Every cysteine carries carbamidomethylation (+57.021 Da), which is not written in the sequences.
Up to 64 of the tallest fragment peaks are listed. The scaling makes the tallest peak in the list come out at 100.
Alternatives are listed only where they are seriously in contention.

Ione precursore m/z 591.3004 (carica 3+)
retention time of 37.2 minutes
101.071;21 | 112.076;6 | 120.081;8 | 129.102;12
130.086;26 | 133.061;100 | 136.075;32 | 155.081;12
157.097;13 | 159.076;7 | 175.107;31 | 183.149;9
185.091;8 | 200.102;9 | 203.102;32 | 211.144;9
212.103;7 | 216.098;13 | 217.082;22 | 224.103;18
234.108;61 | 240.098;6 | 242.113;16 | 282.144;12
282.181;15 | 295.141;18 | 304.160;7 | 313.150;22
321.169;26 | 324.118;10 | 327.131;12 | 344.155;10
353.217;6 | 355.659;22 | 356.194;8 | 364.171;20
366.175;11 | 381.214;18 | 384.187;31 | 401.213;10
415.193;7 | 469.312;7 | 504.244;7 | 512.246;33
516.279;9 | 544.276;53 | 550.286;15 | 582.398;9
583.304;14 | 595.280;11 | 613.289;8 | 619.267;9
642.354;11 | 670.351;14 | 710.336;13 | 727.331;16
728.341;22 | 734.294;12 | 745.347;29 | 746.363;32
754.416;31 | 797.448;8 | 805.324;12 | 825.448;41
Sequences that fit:
1) TTPPSVYPLAPGSAAQTN (prob. 90%)
Modifications: none
Molecular formula: C78H122N20O27
Calculated mass: 1770.8788 Da
Error: +0.3 ppm
Explained intensity: 54%
Cleavages seen: 6 of 17
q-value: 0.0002
Specificity: one end was not made by the enzyme
Order not fixed by the main ion series: P3-V6, Y7-A10, P11-S13, A14-Q16
Peak annotations:
101.071;21 immonium Q | 112.076;6 unknown | 120.081;8 unknown | 129.102;12 unknown
130.086;26 unknown | 133.061;100 y1 | 136.075;32 immonium Y | 155.081;12 unknown
157.097;13 unknown | 159.076;7 unknown | 175.107;31 a2 | 183.149;9 unknown
185.091;8 b2-H2O | 200.102;9 unknown | 203.102;32 b2 | 211.144;9 unknown
212.103;7 unknown | 216.098;13 y2-H2O | 217.082;22 y2-NH3 | 224.103;18 internal-PGS-H2O
234.108;61 y2 | 240.098;6 unknown | 242.113;16 internal-PGS | 282.144;12 b3-H2O
282.181;15 internal-PLA | 295.141;18 unknown | 304.160;7 unknown | 313.150;22 internal-APGS
321.169;26 unknown | 324.118;10 unknown | 327.131;12 unknown | 344.155;10 y3-H2O
353.217;6 unknown | 355.659;22 unknown | 356.194;8 unknown | 364.171;20 unknown
366.175;11 unknown | 381.214;18 internal-PPSV | 384.187;31 internal-PGSAA | 401.213;10 unknown
415.193;7 y4-H2O | 469.312;7 unknown | 504.244;7 y5 | 512.246;33 internal-PGSAAQ
516.279;9 unknown | 544.276;53 internal-PPSVY | 550.286;15 unknown | 582.398;9 unknown
583.304;14 b6 | 595.280;11 unknown | 613.289;8 unknown | 619.267;9 unknown
642.354;11 unknown | 670.351;14 unknown | 710.336;13 unknown | 727.331;16 y8-H2O
728.341;22 unknown | 734.294;12 unknown | 745.347;29 y8 | 746.363;32 unknown
754.416;31 unknown | 797.448;8 unknown | 805.324;12 unknown | 825.448;41 unknown

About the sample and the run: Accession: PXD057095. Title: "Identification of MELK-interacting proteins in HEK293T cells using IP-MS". Species: Homo sapiens. Sample details: strain: HEK293T; material: cell lysate; extract: anti-FLAG immunoprecipitate, 3×FLAG peptide eluate; time: 48 h after transfection. Peptides were produced with trypsin as the protease. Spectra from Q Exactive HF, fragmentation method HCD.